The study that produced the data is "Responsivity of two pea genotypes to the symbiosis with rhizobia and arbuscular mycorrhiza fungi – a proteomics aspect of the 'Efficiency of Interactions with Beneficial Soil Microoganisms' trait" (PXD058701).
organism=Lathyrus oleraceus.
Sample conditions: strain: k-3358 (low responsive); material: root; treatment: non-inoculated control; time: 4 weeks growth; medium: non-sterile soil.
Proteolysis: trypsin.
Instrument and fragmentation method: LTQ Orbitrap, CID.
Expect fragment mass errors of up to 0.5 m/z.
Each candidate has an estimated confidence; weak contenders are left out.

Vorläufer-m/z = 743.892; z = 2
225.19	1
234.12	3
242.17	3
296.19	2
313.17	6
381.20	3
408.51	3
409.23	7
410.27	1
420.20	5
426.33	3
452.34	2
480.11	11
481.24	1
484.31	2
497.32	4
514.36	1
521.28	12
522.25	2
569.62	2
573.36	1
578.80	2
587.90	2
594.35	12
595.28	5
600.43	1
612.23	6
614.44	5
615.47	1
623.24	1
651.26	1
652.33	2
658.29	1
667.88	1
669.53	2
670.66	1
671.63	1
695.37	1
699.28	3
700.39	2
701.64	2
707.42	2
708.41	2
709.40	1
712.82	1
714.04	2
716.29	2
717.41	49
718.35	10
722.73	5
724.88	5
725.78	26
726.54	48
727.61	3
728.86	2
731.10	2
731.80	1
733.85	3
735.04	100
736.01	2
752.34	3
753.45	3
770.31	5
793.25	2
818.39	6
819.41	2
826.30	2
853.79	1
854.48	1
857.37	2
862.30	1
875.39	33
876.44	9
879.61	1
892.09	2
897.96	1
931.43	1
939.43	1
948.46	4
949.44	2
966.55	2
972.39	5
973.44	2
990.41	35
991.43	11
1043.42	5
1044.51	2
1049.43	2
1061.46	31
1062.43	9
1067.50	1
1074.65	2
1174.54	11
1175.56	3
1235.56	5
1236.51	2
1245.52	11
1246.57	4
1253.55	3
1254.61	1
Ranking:
1) QLALADGTPVTGESK 0.99
Modifications: none | Elemental formula: C63H107N17O24 | Share of listed intensity explained: 71% | Protein: Acyl carrier protein (KIW84_015040, A0A9D5BPF8) | Position in protein: 71-85 | Protein's organism: Pisum sativum | Residues whose order the peaks leave open: Q1-L2, P9-V10, G12-E13, S14-K15
Peak assignments: 234.12 (y2), 242.17 (b2), 296.19 (b3-NH3), 313.17 (b3), 409.23 (b4-NH3), 410.27 (b4-NH3 isotope), 420.20 (y4), 426.33 (b4), 480.11 (b5-NH3), 481.24 (b5-NH3 isotope), 497.32 (b5), 521.28 (y5), 522.25 (y5 isotope), 587.90 (y12 2+), 594.35 (b6-H2O), 612.23 (b6), 699.28 (y7-H2O), 717.41 (y7), 718.35 (y7 isotope), 735.04 (precursor-H2O 2+), 752.34 (b8-H2O), 770.31 (b8), 818.39 (y8), 819.41 (y8 isotope), 857.37 (y9-H2O), 875.39 (y9), 876.44 (y9 isotope), 948.46 (b10-H2O), 966.55 (b10), 972.39 (y10-H2O), 990.41 (y10), 991.43 (y10 isotope), 1043.42 (y11-H2O), 1061.46 (y11), 1062.43 (y11 isotope), 1174.54 (y12), 1175.56 (y12 isotope), 1235.56 (b13-H2O), 1245.52 (y13), 1246.57 (y13 isotope), 1253.55 (b13), 1254.61 (b13 isotope)